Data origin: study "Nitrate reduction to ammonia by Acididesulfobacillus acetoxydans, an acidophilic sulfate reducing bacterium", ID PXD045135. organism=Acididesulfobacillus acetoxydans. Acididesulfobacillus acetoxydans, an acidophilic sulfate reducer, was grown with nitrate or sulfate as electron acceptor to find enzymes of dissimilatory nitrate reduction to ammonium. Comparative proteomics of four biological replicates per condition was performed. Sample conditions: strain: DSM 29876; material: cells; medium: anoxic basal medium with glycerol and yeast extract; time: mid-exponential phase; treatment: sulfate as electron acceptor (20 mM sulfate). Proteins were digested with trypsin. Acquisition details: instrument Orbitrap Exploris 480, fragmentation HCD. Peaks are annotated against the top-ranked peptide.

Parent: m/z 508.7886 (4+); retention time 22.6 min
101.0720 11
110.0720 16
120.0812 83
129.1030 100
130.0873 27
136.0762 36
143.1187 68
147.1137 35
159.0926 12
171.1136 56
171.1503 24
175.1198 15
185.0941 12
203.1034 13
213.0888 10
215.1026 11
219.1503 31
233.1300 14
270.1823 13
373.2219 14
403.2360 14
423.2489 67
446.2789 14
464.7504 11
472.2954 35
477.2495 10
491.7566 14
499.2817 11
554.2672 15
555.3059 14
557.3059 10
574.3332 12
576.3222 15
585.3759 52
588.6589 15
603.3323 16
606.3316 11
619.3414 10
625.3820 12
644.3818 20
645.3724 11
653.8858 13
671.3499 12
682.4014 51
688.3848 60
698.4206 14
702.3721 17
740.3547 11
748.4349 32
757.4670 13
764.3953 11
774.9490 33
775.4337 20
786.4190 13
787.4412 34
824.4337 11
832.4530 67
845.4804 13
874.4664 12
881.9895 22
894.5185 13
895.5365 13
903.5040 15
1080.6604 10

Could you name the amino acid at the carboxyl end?
R, arginine.

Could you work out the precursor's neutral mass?
By the relation M = (m/z − 1.00728) × 4, M is 2031.125 Da.

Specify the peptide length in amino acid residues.
Residue count: 20.

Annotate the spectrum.
m/z 175.1198: y1
m/z 644.3818: y5
m/z 757.4670: y6
m/z 894.5185: y7
m/z 625.3820: y11++
m/z 653.8858: y12++
m/z 682.4014: y13++
m/z 774.9490: y15++
m/z 832.4530: y16++
m/z 555.3059: y16+++
m/z 881.9895: y17++
m/z 171.1136: b2
m/z 270.1823: b3
m/z 645.3724: y12-NH3++
m/z 143.1187: a2
m/z 101.0720: imm Q
m/z 110.0720: imm H

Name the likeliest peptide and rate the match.
VAVVDGQGGGIGKHIVEQLR
Confidence: very strong, 99%

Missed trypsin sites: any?
Yes: after K13 (1 in all).

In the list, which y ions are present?
y1, y5, y6, y7, y11, y12, y13, y15, y16 and y17.

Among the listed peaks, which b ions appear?
b2 and b3.

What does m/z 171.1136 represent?
The ion at m/z 171.1136 is b2, corresponding to the first 2 residues (VA), charge 1+.